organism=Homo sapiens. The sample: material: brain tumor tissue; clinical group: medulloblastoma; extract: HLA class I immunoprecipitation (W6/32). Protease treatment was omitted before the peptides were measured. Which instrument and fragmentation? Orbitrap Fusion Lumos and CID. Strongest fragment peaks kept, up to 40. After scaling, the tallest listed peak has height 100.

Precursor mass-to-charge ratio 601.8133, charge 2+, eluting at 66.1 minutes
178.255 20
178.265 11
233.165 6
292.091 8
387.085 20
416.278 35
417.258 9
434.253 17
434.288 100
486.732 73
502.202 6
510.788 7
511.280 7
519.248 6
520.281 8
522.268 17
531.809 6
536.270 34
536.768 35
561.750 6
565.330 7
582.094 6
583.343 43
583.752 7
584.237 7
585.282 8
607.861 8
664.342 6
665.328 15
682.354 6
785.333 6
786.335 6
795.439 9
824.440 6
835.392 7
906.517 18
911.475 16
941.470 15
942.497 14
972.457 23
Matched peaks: 486.73 b8++ | 511.28 y9-H2O++ | 520.28 y9++ | 536.27 b9++ | 536.77 b9++ isotope | 664.34 y6-H2O | 665.33 y6-NH3 | 682.35 y6 | 795.44 y7 | 835.39 b7 | 942.50 y8 | 972.46 b8
Top candidate: YPFIQGEHVL - 99%
Calculated monoisotopic mass: 1201.6132 Da
Explained intensity: 36%
Bonds covered: 7 of 9
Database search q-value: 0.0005
Observed mass: 1201.612 Da